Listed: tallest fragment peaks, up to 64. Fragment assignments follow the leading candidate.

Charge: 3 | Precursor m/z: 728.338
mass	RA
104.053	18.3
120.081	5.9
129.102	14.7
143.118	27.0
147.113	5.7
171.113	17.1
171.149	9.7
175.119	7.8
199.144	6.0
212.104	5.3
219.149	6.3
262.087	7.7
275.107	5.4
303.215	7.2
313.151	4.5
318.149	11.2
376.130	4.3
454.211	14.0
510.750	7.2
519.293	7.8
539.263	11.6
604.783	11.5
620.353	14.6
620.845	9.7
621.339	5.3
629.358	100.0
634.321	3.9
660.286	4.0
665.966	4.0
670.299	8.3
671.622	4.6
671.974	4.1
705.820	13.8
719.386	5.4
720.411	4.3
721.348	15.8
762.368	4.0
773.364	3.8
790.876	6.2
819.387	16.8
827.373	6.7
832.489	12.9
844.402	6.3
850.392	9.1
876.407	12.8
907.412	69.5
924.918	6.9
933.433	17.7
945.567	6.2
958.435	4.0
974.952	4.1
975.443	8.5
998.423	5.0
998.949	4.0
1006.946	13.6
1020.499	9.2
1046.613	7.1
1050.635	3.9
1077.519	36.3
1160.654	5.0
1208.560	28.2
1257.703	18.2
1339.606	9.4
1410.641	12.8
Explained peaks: {"175.119": "y1", "303.215": "y2", "519.293": "y4", "634.321": "y5", "721.348": "y6", "850.392": "y7", "907.412": "y8", "454.211": "y8²⁺", "1020.499": "y9", "510.750": "y9²⁺", "1077.519": "y10", "539.263": "y10²⁺", "1208.560": "y11", "604.783": "y11²⁺", "1339.606": "y12", "670.299": "y12²⁺", "1410.641": "y13", "705.820": "y13²⁺", "762.368": "y14²⁺", "790.876": "y15²⁺", "819.387": "y16²⁺", "876.407": "y17²⁺", "933.433": "y18²⁺", "1006.946": "y19²⁺", "171.113": "b2", "318.149": "b3", "773.364": "b8", "844.402": "b9", "975.443": "b10", "924.918": "y18-NH3²⁺", "974.952": "y19-CH4SO²⁺", "827.373": "b9-NH3", "143.118": "a2", "262.087": "internal-M[Oxidation]N", "376.130": "internal-M[Oxidation]NN", "104.053": "M immonium"}
Candidate sequences: {"AVM[Oxidation]NNGGIAMMGIGESDSEKR": 0.99}
Modified residues: oxidation on M3 | Chemical formula: C86H147N27O33S3 | Calculated mass: 2181.9817 Da | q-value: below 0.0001 | From protein: Cell division protein FtsZ (ftsZ, Q6LXB6) | Protein positions: 239-259 | Measured neutral mass: 2181.992 Da

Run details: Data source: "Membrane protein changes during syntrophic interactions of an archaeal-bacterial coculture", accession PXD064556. Species listed for the study: Nitratidesulfovibrio vulgaris str. Hildenborough and Methanococcus maripaludis S2. Experimental condition: treatment: monoculture; material: whole cells; medium: CCMA medium, anaerobic, 37 °C; time: stationary phase. The digesting enzyme was trypsin. For these measurements the instrument was Orbitrap Exploris 480 and fragmentation was done by HCD.